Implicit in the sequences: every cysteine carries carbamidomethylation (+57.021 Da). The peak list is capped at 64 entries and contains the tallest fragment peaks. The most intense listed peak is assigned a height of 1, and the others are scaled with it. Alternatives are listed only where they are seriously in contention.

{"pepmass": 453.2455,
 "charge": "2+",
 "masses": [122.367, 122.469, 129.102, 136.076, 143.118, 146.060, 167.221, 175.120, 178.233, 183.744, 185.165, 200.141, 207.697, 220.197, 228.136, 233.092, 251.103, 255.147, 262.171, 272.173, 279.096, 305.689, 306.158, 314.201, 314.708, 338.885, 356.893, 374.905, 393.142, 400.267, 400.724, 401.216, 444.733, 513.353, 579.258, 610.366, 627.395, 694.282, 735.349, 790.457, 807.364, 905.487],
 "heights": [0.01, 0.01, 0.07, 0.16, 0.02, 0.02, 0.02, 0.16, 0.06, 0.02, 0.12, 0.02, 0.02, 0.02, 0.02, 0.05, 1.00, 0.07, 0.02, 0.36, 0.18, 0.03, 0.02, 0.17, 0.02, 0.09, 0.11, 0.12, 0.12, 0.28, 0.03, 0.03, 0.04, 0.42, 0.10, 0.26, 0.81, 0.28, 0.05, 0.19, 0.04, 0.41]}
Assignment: DYNLKPR - 0.99
Modified residues: none | Theoretical neutral mass: 904.4767 Da | Explained intensity: 77% | Bond coverage: 6 of 6 | Organism: Trichoplusia ni | Observed mass: 904.476 Da | Order not shown by the fragments: none
Annotation: 175.120: y_1 | 272.173: y_2 | 400.267: y_3 | 513.353: y_4 | 627.395: y_5 | 314.201: y_5 2+ | 790.457: y_6 | 279.096: b_2 | 393.142: b_3 | 255.147: y_2-NH3 | 610.366: y_5-NH3 | 305.689: y_5-NH3 2+ | 251.103: a_2 | 444.733: prec-NH3 2+ | 905.487: prec | 200.141: int NL-CO | 228.136: int NL | 136.076: immonium Y

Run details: Species listed for the study: Spodoptera frugiperda and Trichoplusia ni. Recorded for this sample: strain: High Five; material: cells; extract: tryptic peptides, high pH reversed-phase prefractionated; method: MaxQuant Andromeda peak list, HCD FTMS. The protease here was trypsin. Fragment peaks have been charge-reduced to 1+ wherever their charge could be determined.